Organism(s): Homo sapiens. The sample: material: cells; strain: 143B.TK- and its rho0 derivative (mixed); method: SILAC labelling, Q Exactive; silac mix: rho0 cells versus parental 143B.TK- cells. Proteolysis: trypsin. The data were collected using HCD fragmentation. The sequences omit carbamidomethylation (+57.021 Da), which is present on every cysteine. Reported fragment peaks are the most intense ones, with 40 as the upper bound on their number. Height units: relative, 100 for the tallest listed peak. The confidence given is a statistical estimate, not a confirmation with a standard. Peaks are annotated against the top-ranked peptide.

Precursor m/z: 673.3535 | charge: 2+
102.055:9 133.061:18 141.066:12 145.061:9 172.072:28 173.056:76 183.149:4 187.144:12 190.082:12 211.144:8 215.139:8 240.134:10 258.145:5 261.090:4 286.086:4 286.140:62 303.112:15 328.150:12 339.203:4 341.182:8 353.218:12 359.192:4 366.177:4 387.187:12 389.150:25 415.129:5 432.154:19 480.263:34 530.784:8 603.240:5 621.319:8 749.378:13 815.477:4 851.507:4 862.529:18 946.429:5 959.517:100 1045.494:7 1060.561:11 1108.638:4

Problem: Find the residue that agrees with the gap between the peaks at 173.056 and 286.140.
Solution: The gap comes to 113.084. The residue that fits is leucine or isoleucine (L/I), residue mass 113.084.

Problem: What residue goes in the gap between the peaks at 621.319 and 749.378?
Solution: Gap 128.059: glutamine (Q), residue mass 128.059.

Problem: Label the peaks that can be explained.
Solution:
mz,ion
621.319,y5
749.378,y6
959.517,y8
480.263,y8++
1060.561,y9
530.784,y9++
173.056,b1
286.140,b2
387.187,b3
145.061,a1
258.145,a2
359.192,a3
183.149,int PL-CO
187.144,int LT-CO
211.144,int PL
215.139,int LT
339.203,int PLQ
102.055,imm. E

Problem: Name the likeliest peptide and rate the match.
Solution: (carb)-ELTPLQAMMLR
Confidence: very high